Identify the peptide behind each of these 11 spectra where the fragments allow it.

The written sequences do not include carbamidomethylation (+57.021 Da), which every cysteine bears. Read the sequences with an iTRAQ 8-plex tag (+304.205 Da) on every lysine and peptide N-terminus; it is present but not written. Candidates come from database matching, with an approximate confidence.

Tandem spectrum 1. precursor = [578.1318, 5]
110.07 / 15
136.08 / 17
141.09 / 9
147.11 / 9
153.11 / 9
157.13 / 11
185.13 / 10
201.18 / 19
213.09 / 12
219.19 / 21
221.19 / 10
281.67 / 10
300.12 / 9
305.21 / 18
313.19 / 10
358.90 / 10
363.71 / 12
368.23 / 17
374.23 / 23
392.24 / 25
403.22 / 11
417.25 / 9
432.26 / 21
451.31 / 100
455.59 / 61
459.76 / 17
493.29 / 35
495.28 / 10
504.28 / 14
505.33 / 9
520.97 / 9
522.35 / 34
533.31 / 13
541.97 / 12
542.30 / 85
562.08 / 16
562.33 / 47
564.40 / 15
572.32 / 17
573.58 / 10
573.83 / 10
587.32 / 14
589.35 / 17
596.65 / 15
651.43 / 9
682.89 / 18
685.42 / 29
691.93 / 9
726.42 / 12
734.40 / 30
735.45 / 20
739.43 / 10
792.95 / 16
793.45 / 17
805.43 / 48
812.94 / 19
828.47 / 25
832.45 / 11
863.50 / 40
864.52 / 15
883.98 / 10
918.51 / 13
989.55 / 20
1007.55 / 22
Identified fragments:
451.31 → y1 +K
564.40 → y2 +I
651.43 → y3 +S
863.50 → y5 +PD
432.26 → y5(2+)
691.93 → y7(2+) +SK
735.45 → y8(2+) +S
792.95 → y9(2+) +D
828.47 → y10(2+) +A
392.24 → b1 +S
505.33 → b2 +L
562.33 → b3 +G
734.40 → b5 +GD
805.43 → b6 +A
918.51 → b7 +I
989.55 → b8 +A
726.42 → y8-18(2+)
883.98 → y11-17(2+)
300.12 → int(PDS)
313.19 → int(AIQ)
305.21 → intact tag
793.45 → y9(2+)+i
864.52 → y5+i
Peptide: SLGGDAIAIQADSSKPDSIK isolated at M+1
Posterior probability: 98%
Mods: only the fixed ones; Formula: C104[13C]21H213N32[15N]3O41; Residues whose order the peaks leave open: G4-D5, I9-Q10, S14-K15, P16-D17

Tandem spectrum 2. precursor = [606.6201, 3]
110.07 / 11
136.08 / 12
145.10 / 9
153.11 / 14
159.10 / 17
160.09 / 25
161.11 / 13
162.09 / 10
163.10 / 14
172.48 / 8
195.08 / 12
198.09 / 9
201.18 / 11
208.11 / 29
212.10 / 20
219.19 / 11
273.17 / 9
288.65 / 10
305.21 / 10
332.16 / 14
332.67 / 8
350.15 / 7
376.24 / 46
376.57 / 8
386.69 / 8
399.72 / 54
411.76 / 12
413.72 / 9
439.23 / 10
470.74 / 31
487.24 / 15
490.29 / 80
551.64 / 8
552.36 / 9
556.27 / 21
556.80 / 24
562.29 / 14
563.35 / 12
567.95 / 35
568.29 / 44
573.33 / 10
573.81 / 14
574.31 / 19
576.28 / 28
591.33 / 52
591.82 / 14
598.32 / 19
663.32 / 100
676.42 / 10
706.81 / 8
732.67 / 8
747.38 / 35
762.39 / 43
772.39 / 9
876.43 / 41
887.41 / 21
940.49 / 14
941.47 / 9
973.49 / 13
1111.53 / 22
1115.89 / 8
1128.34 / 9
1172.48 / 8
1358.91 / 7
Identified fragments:
439.23 → y3 +RYT
576.28 → y4 +H
288.65 → y4(2+)
663.32 → y5 +S
332.16 → y5(2+)
762.39 → y6 +V
876.43 → y7 +N
973.49 → y8 +P
487.24 → y8(2+)
376.24 → b1 +A
490.29 → b2 +N
591.33 → b3 +T
573.33 → b3-18
574.31 → b3-17
747.38 → b5-98
563.35 → a3
212.10 → int(PN)
110.07 → imm(H)
136.08 → imm(Y)
305.21 → intact tag
332.67 → y5(2+)+i
Peptide: ANTSS(ph)PNVSHRYT
Posterior probability: 85%
Next best: ANTS(ph)SPNVSHRYT, 10%
Same sequence; the site is what is uncertain.
Mods: phosphorylation on S5; Formula: C66[13C]7H117N23[15N]O28P; Residues whose order the peaks leave open: S4-S5, R11-T13

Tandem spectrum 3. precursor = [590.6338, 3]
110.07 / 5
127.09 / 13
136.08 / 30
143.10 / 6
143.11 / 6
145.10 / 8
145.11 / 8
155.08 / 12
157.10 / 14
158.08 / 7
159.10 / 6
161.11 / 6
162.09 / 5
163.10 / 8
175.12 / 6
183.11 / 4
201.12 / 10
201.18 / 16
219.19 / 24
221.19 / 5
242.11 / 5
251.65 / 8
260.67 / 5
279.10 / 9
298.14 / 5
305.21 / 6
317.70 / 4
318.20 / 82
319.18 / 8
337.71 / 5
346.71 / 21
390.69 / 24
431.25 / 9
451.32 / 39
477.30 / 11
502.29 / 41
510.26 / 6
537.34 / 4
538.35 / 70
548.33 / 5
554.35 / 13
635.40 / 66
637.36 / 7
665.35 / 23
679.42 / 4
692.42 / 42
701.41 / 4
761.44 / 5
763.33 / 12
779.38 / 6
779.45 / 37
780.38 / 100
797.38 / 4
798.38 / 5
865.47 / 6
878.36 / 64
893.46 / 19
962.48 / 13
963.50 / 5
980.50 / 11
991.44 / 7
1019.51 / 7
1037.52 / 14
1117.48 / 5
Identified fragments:
451.32 → y1 +K
538.35 → y2 +S
635.40 → y3 +P
318.20 → y3(2+)
692.42 → y4 +G
346.71 → y4(2+)
779.45 → y5 +S
763.33 → b4
878.36 → b5 +D
991.44 → b6 +L
260.67 → y2-18(2+)
337.71 → y4-18(2+)
761.44 → y5-18
431.25 → b2-98
502.29 → b3-98
665.35 → b4-98
780.38 → b5-98
893.46 → b6-98
980.50 → b7-98
1037.52 → b8-98
1117.48 → b8-18
127.09 → int(GP-28)
155.08 → int(GP)
183.11 → int(LS-18)
201.12 → int(LS)
242.11 → int(SGP)
279.10 → int(YD)
136.08 → imm(Y)
305.21 → intact tag
Peptide: GS(ph)AYDLSGPSK
Posterior probability: 99%
Mods: phosphorylation on S2; Formula: C60[13C]14H121N18[15N]2O27P; Residues whose order the peaks leave open: G1-Y4

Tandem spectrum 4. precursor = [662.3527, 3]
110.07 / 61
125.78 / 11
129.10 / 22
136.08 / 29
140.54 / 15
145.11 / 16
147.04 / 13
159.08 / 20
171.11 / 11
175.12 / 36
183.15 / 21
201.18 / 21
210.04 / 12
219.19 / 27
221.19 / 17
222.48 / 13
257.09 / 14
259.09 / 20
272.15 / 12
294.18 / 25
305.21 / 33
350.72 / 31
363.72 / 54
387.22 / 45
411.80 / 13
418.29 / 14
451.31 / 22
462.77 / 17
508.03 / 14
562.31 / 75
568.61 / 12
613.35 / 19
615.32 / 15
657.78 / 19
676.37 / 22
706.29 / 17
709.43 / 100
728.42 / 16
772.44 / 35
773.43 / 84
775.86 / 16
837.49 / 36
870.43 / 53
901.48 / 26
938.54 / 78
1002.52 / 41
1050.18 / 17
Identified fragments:
175.12 → y1 +R
676.37 → y5
773.43 → y6 +P
387.22 → y6(2+)
901.48 → y8 +GA
1002.52 → y9 +T
870.43 → b5
709.43 → y6-64
837.49 → y8-64
938.54 → y9-64
562.31 → b3-98
772.44 → b5-98
305.21 → intact tag
Peptide: STS(ph)PLITGAPLQM(ox)IR
Posterior probability: 75%
Next best: ST(ph)SPLITGAPLQM(ox)IR, 15%
Same sequence; the site is what is uncertain.

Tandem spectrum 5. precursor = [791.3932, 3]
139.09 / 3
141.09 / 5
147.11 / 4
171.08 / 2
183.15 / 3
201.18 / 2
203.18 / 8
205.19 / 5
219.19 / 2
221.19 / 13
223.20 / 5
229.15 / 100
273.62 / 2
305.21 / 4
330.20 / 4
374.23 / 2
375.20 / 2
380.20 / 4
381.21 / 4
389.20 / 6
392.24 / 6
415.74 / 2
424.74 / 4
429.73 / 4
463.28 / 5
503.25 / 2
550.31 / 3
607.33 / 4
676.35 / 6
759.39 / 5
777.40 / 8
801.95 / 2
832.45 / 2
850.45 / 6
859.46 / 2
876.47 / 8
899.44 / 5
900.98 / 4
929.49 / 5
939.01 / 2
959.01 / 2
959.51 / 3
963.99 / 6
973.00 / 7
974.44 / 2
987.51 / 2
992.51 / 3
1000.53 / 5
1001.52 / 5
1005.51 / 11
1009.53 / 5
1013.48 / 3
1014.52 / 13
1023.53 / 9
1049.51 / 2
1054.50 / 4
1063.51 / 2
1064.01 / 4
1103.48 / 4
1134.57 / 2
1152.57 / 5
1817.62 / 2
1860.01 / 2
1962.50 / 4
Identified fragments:
229.15 → y2 +PI
330.20 → y3 +T
392.24 → b1 +S
463.28 → b2 +A
550.31 → b3 +S
607.33 → b4 +G
974.44 → b7 +S(ph)TV
1103.48 → b8 +E
899.44 → b11(2+) +FKD
676.35 → b5-98
777.40 → b6-98
876.47 → b7-98
1005.51 → b8-98
1152.57 → b9-98
850.45 → b11-98(2+)
900.98 → b12-98(2+)
929.49 → b13-98(2+)
973.00 → b14-98(2+)
1013.48 → b14-17(2+)
1023.53 → b15-98(2+)
1063.51 → b15-18(2+)
1064.01 → b15-17(2+)
305.21 → intact tag
Peptide: SASGS(ph)TVEFKDTGSTPI
Posterior probability: 85%
Next best: SASGST(ph)VEFKDTGSTPI, 15%
Same sequence; the site is what is uncertain.
Mods: phosphorylation on S5; Formula: C85[13C]14H163N24[15N]2O38P; Residues whose order the peaks leave open: S5-V7, F9-D11, T12-S14, P16-I17

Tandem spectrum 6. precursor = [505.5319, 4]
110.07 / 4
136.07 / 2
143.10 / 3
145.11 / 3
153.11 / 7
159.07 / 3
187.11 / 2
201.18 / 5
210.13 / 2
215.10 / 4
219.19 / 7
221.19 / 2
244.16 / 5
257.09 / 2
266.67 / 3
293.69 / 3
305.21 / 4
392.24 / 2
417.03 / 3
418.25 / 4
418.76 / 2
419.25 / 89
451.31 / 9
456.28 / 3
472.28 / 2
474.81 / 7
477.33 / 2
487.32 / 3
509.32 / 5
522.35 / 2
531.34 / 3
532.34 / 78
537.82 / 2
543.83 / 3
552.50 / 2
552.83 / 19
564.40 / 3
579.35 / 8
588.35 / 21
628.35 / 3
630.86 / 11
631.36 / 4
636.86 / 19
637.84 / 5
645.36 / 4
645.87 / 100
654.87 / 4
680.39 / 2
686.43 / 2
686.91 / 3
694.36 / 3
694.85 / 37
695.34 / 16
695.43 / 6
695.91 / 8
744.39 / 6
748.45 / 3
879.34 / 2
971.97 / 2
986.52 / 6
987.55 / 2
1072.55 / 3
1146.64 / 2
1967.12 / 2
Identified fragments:
451.31 → y1 +K
564.40 → y2 +I
474.81 → y5(2+) +LRD
694.85 → y9(2+)
744.39 → y10(2+) +V
419.25 → b1 +N
532.34 → b2 +I
509.32 → y6-98(2+)
552.83 → y7-98(2+)
588.35 → y8-98(2+)
645.87 → y9-98(2+)
159.07 → int(AS)
187.11 → int(VD-28)
215.10 → int(VD)
305.21 → intact tag
Peptide: NIVDASS(ph)LRDIK
Posterior probability: 85%
Next best: NIVDAS(ph)SLRDIK, 10%
Same sequence; the site is what is uncertain.
Mods: phosphorylation on S7; Formula: C70[13C]14H148N23[15N]2O29P; Residues whose order the peaks leave open: D4-S7, L8-D10

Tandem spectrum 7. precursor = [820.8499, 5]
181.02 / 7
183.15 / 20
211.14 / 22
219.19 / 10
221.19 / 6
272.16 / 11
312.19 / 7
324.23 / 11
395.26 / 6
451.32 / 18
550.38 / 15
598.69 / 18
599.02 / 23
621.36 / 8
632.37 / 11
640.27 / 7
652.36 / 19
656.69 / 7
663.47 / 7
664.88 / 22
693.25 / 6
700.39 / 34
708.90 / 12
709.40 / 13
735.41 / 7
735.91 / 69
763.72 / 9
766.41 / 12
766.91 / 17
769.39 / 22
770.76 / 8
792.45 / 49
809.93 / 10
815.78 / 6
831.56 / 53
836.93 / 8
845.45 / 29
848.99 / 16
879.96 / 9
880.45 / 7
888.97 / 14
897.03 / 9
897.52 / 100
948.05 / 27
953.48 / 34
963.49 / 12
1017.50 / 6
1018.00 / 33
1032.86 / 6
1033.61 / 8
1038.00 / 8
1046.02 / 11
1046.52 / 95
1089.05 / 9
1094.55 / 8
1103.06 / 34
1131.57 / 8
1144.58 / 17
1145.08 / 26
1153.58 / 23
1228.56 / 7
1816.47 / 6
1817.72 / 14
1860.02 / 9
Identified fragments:
451.32 → y1 +K
550.38 → y2 +V
663.47 → y3 +I
831.56 → y5 +PA
621.36 → y9(2+)
664.88 → y10(2+) +S
700.39 → y11(2+) +A
735.91 → y12(2+) +A
792.45 → y13(2+) +I
848.99 → y14(2+) +L
897.52 → y15(2+) +P
598.69 → y15(3+)
948.05 → y16(2+) +T
632.37 → y16(3+)
652.36 → b6(2+)
708.90 → b7(2+) +I
766.41 → b8(2+) +D
809.93 → b9(2+) +S
845.45 → b10(2+) +A
888.97 → b11(2+) +S
953.48 → b12(2+) +E
1018.00 → b13(2+) +E
1046.52 → b14(2+) +G
1103.06 → b15(2+) +I
1153.58 → b16(2+) +T
836.93 → b10-17(2+)
879.96 → b11-18(2+)
880.45 → b11-17(2+)
1038.00 → b14-17(2+)
1094.55 → b15-17(2+)
1144.58 → b16-18(2+)
1145.08 → b16-17(2+)
183.15 → int(PL-28)
211.14 → int(PL)
272.16 → int(GIT)
312.19 → int(ITP)
324.23 → int(PLI)
395.26 → int(PLIA)
599.02 → y15(3+)+i
709.40 → b7(2+)+i
766.91 → b8(2+)+i
Peptide: NSDKSYIDSASEEGITPLIAASSEGHPAIVK isolated at M+1
Posterior probability: 99%
Mods: only the fixed ones; Formula: C158[13C]21H292N45[15N]3O60; Residues whose order the peaks leave open: N1-Y6, S23-H26, P27-A28

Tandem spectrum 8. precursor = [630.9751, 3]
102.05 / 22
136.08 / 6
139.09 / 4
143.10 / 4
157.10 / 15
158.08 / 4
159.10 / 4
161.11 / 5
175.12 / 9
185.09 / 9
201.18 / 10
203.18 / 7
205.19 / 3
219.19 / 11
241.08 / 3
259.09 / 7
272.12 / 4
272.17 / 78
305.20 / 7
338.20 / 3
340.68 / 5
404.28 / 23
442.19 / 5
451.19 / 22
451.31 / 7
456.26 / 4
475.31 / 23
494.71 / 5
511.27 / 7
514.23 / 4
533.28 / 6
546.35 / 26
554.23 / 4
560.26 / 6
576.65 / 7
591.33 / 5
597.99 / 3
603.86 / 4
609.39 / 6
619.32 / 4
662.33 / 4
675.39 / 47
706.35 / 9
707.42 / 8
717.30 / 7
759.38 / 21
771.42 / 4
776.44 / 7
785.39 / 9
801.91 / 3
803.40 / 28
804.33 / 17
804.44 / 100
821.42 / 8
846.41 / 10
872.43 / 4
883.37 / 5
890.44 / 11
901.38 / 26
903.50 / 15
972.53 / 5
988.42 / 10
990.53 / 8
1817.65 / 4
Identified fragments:
175.12 → y1 +R
272.17 → y2 +P
554.23 → y4 +TT(ph)
717.30 → y5 +Y
804.33 → y6 +S
901.38 → y7 +P
451.19 → y7(2+)
988.42 → y8 +S
494.71 → y8(2+)
404.28 → b1 +V
475.31 → b2 +A
546.35 → b3 +A
675.39 → b4 +E
804.44 → b5 +E
903.50 → b6 +V
990.53 → b7 +S
456.26 → y4-98
619.32 → y5-98
706.35 → y6-98
803.40 → y7-98
883.37 → y7-18
442.19 → y7-18(2+)
890.44 → y8-98
972.53 → b7-18
776.44 → a5
157.10 → int(SP-28)
185.09 → int(SP)
241.08 → int(EE-18)
259.09 → int(EE)
272.12 → int(AAE)
102.05 → imm(E)
136.08 → imm(Y)
Peptide: VAAEEVSPSYTT(ph)PR
Posterior probability: 95%
Next best: VAAEEVSPSYT(ph)TPR, 5%
Same sequence; the site is what is uncertain.
Mods: phosphorylation on T12; Formula: C72[13C]7H128N20[15N]O30P; Residues whose order the peaks leave open: T11-T12

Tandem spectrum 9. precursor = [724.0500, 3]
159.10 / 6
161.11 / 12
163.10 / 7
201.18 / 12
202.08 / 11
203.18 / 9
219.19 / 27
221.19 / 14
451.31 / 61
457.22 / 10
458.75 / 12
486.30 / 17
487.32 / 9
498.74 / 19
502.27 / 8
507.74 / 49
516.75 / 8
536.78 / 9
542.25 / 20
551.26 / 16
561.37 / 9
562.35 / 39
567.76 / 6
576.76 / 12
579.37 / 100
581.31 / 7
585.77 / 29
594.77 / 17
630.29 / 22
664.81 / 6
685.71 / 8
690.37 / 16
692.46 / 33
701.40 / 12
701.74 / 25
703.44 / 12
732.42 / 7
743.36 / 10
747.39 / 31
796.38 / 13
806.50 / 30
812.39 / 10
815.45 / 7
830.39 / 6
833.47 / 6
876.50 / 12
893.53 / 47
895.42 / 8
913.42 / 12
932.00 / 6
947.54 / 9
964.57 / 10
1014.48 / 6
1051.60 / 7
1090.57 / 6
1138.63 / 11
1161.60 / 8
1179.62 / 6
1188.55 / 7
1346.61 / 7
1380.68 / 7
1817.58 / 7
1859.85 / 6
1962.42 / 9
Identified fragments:
451.31 → y1 +K
579.37 → y2 +Q
692.46 → y3 +I
806.50 → y4 +N
893.53 → y5 +S
964.57 → y6 +A
1051.60 → y7 +S
1138.63 → y8 +S
743.36 → b4
830.39 → b5 +S
561.37 → y2-18
562.35 → y2-17
876.50 → y5-17
947.54 → y6-17
487.32 → b2-98
732.42 → b5-98
812.39 → b5-18
913.42 → b6-18
1014.48 → b7-18
1179.62 → b10-98
1346.61 → b11-18
1380.68 → b12-98
202.08 → int(SN)
Peptide: S(ph)ISASTTSSASNIQK
Posterior probability: 50%
Next best: SIS(ph)ASTTSSASNIQK, 45%
Same sequence; the site is what is uncertain.

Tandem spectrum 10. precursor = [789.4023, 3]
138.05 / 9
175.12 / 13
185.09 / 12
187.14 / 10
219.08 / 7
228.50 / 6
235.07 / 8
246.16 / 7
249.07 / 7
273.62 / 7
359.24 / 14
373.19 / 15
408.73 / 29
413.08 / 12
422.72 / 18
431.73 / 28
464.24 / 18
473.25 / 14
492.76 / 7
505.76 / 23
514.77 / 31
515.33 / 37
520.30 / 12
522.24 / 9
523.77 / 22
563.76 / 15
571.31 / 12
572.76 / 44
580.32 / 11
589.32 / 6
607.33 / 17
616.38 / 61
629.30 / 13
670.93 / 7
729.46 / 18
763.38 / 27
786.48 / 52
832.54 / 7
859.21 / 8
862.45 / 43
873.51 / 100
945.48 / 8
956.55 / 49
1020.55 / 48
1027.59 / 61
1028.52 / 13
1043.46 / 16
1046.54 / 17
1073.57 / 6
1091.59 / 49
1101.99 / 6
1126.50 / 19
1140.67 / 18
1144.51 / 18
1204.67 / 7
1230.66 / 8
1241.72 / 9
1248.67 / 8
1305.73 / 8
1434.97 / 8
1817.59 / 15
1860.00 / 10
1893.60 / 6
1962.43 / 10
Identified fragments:
175.12 → y1 +R
246.16 → y2 +A
359.24 → y3 +L
515.33 → y5 +GV
616.38 → y6 +T
729.46 → y7 +I
786.48 → y8 +G
873.51 → y9 +S
1020.55 → y10 +M(ox)
1091.59 → y11 +A
1204.67 → y12 +L
1305.73 → y13 +T
520.30 → b3 +GSA
607.33 → b4 +S
956.55 → y10-64
1027.59 → y11-64
1073.57 → y11-18
1140.67 → y12-64
1241.72 → y13-64
589.32 → b4-18
763.38 → b6-98
862.45 → b7-98
1043.46 → b8-18
1144.51 → b9-18
1248.67 → b11-98
219.08 → int(AM(ox))
235.07 → int(M(ox)S)
Peptide: GSASS(ph)SVTTLAM(ox)SGITGVLAR
Posterior probability: 65%
Next best: GSASSS(ph)VTTLAM(ox)SGITGVLAR, 30%; GSAS(ph)SSVTTLAM(ox)SGITGVLAR, 5%
Same sequence; the site is what is uncertain.

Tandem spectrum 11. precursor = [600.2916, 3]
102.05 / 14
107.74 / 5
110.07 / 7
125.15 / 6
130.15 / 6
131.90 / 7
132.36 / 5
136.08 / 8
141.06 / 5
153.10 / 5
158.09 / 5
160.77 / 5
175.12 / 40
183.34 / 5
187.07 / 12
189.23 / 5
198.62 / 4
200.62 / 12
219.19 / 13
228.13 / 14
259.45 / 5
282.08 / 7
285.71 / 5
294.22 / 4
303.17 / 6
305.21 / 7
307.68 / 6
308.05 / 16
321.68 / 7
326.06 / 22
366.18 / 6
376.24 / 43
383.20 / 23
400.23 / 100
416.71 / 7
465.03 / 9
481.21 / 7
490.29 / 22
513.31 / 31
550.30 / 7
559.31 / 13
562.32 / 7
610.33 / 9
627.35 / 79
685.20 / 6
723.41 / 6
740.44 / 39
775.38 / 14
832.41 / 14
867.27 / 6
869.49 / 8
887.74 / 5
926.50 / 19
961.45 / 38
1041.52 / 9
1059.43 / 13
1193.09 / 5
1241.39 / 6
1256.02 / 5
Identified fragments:
175.12 → y1 +R
303.17 → y2 +Q
400.23 → y3 +P
200.62 → y3(2+)
513.31 → y4 +L
627.35 → y5 +N
740.44 → y6 +L
869.49 → y7 +E
926.50 → y8 +G
1041.52 → y9 +D
376.24 → b1 +A
490.29 → b2 +N
1059.43 → b7
158.09 → y1-17
383.20 → y3-17
610.33 → y5-17
723.41 → y6-17
559.31 → b3-98
775.38 → b5-98
832.41 → b6-98
961.45 → b7-98
187.07 → int(GE)
228.13 → int(LN)
102.05 → imm(E)
305.21 → intact tag
Peptide: ANS(ph)TDGELNLPQR
Posterior probability: 85%
Next best: ANST(ph)DGELNLPQR, 10%
Same sequence; the site is what is uncertain.
Mods: phosphorylation on S3; Formula: C64[13C]7H120N22[15N]O29P; Residues whose order the peaks leave open: S3-T4

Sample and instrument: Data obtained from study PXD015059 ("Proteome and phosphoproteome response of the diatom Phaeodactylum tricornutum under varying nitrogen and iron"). This sample is of Phaeodactylum tricornutum origin. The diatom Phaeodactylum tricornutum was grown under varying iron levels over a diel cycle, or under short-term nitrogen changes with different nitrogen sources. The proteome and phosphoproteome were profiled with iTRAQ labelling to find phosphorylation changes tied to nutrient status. Data were collected on LTQ Orbitrap Velos.